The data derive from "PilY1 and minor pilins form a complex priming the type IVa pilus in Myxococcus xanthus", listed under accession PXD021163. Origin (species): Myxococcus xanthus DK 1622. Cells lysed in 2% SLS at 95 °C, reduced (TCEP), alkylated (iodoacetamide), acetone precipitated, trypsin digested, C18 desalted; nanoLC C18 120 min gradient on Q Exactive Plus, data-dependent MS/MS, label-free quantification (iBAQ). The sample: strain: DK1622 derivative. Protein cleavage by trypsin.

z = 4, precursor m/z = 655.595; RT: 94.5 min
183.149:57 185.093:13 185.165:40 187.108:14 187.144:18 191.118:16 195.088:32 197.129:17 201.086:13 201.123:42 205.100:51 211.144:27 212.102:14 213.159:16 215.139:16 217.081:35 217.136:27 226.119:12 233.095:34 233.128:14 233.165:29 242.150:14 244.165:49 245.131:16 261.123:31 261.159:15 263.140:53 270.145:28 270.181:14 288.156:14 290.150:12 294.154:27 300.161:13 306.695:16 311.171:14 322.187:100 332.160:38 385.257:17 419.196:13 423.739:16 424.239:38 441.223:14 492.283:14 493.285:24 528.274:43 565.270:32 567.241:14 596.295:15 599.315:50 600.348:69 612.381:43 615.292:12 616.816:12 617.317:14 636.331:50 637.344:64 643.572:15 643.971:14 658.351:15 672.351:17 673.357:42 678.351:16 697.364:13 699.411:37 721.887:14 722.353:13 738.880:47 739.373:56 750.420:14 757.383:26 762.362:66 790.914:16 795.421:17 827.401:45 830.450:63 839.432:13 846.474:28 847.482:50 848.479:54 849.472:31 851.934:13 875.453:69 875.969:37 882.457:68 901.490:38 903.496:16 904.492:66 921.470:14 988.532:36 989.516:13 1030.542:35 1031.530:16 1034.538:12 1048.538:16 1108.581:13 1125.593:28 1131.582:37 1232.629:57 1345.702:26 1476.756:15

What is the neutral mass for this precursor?
By the relation M = (m/z − 1.00728) × 4, M is 2618.351 Da.

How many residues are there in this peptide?
25 residues in total.

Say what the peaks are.
244.165 y2+
270.145 SSL-H2O internal
288.156 SSL internal
332.160 SLM internal
419.196 SSLM internal
528.274 b5+
599.315 b6+
600.348 y5+
616.816 y11++
617.317 y11++ iso1
673.357 y12++
699.411 y6+
738.880 y13++
739.373 b8-H2O+
757.383 b8+
795.421 y14++
830.450 y7+
839.432 b9-NH3+
882.457 y16++
901.490 y8+
1030.542 y9+
1125.593 b12-H2O+
1131.582 y10+
1232.629 y11+
1345.702 y12+
1476.756 y13+

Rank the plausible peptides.
TALQNAASVSSLMLTTEAMVAERPK [very high, 98%]

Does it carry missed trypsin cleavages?
No.

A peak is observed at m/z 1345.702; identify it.
The ion y12+ accounts for m/z 1345.702: the last 12 residues (LTTEAMVAERPK), charge 1+.